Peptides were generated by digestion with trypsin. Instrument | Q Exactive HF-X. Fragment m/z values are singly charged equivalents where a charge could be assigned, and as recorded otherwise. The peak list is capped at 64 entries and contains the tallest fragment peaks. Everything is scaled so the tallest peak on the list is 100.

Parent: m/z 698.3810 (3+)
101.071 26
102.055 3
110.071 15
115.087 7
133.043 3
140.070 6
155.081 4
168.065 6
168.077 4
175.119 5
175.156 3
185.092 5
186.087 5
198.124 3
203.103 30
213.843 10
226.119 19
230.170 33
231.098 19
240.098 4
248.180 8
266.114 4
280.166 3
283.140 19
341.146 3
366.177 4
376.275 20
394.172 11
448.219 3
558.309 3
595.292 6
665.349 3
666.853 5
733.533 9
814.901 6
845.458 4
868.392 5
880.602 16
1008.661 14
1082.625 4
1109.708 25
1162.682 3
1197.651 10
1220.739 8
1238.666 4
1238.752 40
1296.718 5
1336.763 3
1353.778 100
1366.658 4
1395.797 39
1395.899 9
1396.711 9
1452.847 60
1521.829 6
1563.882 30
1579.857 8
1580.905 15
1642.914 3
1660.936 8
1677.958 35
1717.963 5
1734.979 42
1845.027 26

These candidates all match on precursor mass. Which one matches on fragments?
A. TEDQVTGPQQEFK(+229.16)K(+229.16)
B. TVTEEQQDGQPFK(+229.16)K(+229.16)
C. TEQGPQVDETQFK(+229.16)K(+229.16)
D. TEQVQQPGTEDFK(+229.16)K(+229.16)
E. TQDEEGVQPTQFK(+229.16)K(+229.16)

C

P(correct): 99%
Annotated peaks:
y7 1353.78
y8 1452.85
y11 1734.98
y6 1238.75
y10 1677.96
whole tag 230.17
a2 203.10
y9-NH3 1563.88
imm. Q 101.07
y12-H2O 1845.03
y5 1109.71
y1 376.28
internal-PQ 226.12
b2 231.10
internal-QGP 283.14
y3 880.60
y9 1580.91
y4 1008.66
y2 733.53
y10-NH3 1660.94
y6-H2O 1220.74
y11-NH3 1717.96
internal-QG 186.09
internal-GP 155.08
y7-NH3 1336.76
imm. E 102.06
b3-H2O 341.15
internal-PQ-CO 198.12